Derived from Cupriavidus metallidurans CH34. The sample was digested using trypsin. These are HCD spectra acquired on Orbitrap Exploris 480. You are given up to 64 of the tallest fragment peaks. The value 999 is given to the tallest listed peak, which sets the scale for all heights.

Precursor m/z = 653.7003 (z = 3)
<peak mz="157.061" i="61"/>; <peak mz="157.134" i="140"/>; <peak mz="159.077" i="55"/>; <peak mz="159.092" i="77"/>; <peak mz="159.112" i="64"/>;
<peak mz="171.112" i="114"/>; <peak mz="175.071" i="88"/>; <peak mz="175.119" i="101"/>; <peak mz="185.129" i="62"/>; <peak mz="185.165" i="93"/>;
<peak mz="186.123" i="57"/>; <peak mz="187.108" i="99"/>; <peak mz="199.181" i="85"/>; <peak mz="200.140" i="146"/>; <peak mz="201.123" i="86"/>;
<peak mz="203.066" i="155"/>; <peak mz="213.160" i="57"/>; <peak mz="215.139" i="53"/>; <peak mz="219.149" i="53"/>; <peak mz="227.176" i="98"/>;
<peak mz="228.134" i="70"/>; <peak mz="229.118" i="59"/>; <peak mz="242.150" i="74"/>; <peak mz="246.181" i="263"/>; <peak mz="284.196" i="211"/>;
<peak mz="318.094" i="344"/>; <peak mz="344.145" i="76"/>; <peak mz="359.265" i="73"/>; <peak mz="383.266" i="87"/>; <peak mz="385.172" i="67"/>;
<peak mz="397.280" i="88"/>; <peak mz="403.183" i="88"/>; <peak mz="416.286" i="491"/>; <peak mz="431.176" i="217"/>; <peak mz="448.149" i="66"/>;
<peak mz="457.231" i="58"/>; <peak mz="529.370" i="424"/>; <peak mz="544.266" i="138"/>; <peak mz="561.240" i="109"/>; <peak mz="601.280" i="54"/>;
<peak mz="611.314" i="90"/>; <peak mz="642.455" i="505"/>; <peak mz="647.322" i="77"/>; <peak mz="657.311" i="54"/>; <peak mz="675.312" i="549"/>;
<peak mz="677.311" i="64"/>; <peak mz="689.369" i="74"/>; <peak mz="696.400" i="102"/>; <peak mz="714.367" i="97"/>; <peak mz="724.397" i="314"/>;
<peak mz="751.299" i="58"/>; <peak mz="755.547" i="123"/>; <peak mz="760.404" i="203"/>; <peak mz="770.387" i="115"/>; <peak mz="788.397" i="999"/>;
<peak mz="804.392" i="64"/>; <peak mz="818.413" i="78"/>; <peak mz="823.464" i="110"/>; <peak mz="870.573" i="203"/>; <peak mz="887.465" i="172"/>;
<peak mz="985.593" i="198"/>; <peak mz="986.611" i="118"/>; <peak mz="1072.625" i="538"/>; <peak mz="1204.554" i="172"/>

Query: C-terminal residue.
Lysine (K)

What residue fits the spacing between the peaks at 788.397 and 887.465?
The residue matching the gap of 99.068 is valine (V), residue mass 99.068.

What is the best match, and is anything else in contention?
KVM[Oxidation]DAGGLVSDDIIIGLVK - high, 99%

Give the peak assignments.
788.397 b8, 675.312 b7, 1072.625 y10, 642.455 y6, 416.286 y4, 529.370 y5, 318.094 internal SDD, 724.397 b8-CH4SO, 246.181 y2, 431.176 internal SDDI, 284.196 internal IIG, 870.573 y8, 760.404 a8, 985.593 y9, 887.465 b9, 1204.554 b12, 203.066 internal SD, 770.387 b8-H2O, 171.112 internal GL, 823.464 b9-CH4SO, 187.108 internal VS, 227.176 internal II, 185.165 internal LV-CO, 611.314 b7-CH4SO, 397.280 internal IIIG, 175.071 internal SD-CO, 383.266 internal IGLV, 201.123 internal DI-CO, 199.181 internal II-CO, 647.322 a7, 344.145 internal DDI, 359.265 y3, 228.134 internal GGL, 159.112 internal VS-CO, 229.118 internal DI, 457.231 internal DDII, 213.160 internal LV

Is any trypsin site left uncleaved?
1, located after K1.

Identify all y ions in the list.
y2, y3, y4, y5, y6, y8, y9 and y10.

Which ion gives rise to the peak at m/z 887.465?
m/z 887.465: b9, the first 9 residues (KVMDAGGLV), charge 1+.

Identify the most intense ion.
m/z 788.397 is due to b8, that is, the first 8 residues (KVMDAGGL), charge 1+.